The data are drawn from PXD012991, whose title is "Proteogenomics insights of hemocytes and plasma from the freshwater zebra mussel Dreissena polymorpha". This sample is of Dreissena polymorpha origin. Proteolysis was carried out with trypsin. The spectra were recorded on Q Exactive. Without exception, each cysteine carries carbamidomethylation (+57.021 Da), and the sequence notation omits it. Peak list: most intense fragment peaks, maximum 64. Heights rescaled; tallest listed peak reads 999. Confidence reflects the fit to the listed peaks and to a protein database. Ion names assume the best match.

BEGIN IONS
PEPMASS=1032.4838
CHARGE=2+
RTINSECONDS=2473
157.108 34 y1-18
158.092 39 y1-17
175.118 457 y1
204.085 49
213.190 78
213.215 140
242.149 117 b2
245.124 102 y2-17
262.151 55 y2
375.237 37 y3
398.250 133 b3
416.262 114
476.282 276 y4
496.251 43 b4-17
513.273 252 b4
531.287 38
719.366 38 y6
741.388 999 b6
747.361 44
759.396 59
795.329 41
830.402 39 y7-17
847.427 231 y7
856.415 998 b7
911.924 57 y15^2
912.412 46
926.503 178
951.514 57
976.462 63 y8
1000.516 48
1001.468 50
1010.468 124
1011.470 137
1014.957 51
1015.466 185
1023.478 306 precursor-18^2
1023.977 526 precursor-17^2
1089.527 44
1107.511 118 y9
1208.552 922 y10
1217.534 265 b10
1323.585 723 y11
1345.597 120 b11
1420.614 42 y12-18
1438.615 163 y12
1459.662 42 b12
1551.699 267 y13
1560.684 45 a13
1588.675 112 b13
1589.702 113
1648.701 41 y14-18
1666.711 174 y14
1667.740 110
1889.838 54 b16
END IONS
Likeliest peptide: IQRDLDDTMEQNETLSR
Posterior probability: 0.99
Matched intensity: 82%
Bonds covered: 15 of 16
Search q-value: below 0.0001
Source protein: Myosin motor domain-containing protein (DPMN_026642, A0A9D4RDQ0)
Residues: 1796-1812
Taxon: Dreissena polymorpha
Measured neutral mass: 2062.953 Da
Residues the ladder does not order: I1-Q2